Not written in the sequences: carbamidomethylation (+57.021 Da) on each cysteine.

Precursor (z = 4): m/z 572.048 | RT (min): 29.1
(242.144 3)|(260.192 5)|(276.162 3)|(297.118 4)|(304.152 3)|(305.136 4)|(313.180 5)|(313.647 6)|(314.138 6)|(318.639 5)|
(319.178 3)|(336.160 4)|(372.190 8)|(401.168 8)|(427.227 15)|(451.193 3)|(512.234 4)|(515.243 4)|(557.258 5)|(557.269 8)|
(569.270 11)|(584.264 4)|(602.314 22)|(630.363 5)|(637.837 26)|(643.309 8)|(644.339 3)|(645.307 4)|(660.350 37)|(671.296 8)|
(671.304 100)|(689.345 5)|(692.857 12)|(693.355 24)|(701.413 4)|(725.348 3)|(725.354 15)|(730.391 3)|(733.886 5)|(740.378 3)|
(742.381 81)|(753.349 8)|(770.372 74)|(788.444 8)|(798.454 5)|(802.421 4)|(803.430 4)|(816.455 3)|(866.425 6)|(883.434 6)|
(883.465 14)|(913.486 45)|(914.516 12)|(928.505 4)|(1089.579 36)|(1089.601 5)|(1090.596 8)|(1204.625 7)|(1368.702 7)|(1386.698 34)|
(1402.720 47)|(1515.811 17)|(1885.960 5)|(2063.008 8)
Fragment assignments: b6 = 671.304; a7 = 742.381; b7 = 770.372; y13 = 1402.720; y6 = 660.350; y12^2+ = 637.837; y13-NH3^2+ = 693.355; y11^2+ = 602.314; y14 = 1515.811; internal-IQAN = 427.227; b8 = 883.465; y13-H2O^2+ = 692.857; b7-NH3 = 753.349; a6 = 643.309; y7 = 788.444; b5 = 557.269; b8-NH3 = 866.425; y10 = 1089.601; y2 = 260.192; b6^2+ = 336.160; b14-H2O^2+ = 740.378
Hits:
#1 VDREGNVIQANPGFKPSSEIK (confidence 99%)
PTMs: none
Formula: C99H161N29O33
Theoretical neutral mass: 2284.1812 Da
Intensity explained: 61%
Precursor neutral mass: 2284.163 Da

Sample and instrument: Proteolysis was carried out with trypsin.